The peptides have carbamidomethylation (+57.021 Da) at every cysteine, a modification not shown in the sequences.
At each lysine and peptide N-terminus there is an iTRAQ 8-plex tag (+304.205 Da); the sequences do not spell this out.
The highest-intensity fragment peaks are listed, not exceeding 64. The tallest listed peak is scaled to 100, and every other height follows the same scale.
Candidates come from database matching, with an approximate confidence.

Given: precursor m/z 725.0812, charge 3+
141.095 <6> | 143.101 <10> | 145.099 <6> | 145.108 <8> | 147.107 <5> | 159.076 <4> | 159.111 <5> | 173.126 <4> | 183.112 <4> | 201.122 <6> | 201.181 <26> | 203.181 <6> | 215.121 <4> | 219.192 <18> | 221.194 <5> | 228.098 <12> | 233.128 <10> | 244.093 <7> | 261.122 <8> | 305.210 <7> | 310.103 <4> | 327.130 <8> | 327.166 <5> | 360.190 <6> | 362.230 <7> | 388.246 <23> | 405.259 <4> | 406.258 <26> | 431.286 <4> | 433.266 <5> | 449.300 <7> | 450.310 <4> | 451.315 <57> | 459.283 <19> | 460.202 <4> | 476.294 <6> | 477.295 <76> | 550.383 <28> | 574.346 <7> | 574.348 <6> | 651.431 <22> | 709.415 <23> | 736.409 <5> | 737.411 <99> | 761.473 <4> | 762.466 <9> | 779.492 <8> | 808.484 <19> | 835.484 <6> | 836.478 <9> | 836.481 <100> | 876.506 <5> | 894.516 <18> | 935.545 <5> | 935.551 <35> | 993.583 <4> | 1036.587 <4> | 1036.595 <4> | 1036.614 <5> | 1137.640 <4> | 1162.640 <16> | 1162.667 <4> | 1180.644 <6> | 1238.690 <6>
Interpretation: TAPYVVTGSVDQTVK
Confidence in the match: secure
Lower-ranked matches: none
Molecular formula: C83[13C]14H161N23[15N]2O30
Error: -1.6 ppm
Intensity explained: 74%
Backbone bonds with an ion: 13 of 14
Taxon: Mus musculus
Neutral mass: 2172.222 Da
What each peak is:
internal TG: 159.076
internal VT-CO: 173.126
internal VT-H2O: 183.112
internal VT: 201.122
internal PY-CO: 233.128
internal DQ: 244.093
internal PY: 261.122
whole tag: 305.210
internal PYV: 360.190
b1: 406.258
a2: 449.300
y1: 451.315
b2-H2O: 459.283
b2: 477.295
y2: 550.383
b3: 574.348
y3: 651.431
a4: 709.415
b4: 737.411
y4-H2O: 761.473
y4-NH3: 762.466
y4: 779.492
a5: 808.484
b5: 836.481
y5-H2O: 876.506
y5: 894.516
b6: 935.551
y6: 993.583
b7: 1036.595
y8: 1137.640
b9-H2O: 1162.640
b9: 1180.644
y9: 1238.690

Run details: Species of origin: Mus musculus. The sample: material: cultured fibroblast cells; time: 24 h treatment; medium: DMEM with 10% fetal bovine serum; mixed in run: normal NIH-3T3 and Ras-transformed NIH-3T3 cells treated with vehicle (DMSO), geldanamycin, PU-H71 or pochoxime A. Proteins were cut into peptides with trypsin. Run on TripleTOF 5600.